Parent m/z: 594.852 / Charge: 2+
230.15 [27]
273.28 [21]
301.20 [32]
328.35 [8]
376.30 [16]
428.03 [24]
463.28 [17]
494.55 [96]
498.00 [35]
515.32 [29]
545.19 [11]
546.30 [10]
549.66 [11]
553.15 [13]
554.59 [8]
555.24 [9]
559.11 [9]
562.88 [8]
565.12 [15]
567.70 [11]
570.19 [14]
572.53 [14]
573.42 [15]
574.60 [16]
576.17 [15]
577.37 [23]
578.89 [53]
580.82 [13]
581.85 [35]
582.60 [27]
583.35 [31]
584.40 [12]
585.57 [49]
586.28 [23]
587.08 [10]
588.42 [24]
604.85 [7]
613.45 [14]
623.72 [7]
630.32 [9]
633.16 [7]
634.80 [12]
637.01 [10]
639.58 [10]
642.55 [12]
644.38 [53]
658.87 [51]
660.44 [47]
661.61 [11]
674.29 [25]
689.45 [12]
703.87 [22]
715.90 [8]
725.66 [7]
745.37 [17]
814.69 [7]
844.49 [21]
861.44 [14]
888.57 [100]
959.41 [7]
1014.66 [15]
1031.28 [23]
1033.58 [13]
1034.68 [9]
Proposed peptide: (tmt)-APFEAVK(ac)R
Match confidence: 99%
Mods: a TMT 6/10/11-plex tag on the N-terminus and acetylation on K7
Share of listed intensity explained: 28%
Cleavages seen: 6 of 7
Protein: Lysine-specific demethylase 3B (KDM3B, Q7LBC6)
Position in protein: 789-796
Species: Homo sapiens
Neutral mass: 1187.689 Da
Explained peaks: a1 at 273.28, b1 at 301.20, y4 at 515.32, b3 at 545.19, precursor-H2O²⁺ at 585.57, y5 at 644.38, b4 at 674.29, b5 at 745.37, b6 at 844.49, y7 at 888.57, b7 at 1014.66

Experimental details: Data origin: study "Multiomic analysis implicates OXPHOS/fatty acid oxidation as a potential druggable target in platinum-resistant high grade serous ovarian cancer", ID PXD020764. In terms of species, the sample is from Homo sapiens. Sample conditions: material: cells; health: high grade serous ovarian cancer; extract: acetyl-lysine peptide enrichment (acetylome); multiplexed conditions: cell line pairs (platinum-sensitive and resistant), carboplatin 8 h, 24 h or vehicle, plus bridge channel. The peptides result from digestion with trypsin. MS/MS on Orbitrap Fusion, fragmentation by CID. Fragment m/z values are accurate only to about 0.5.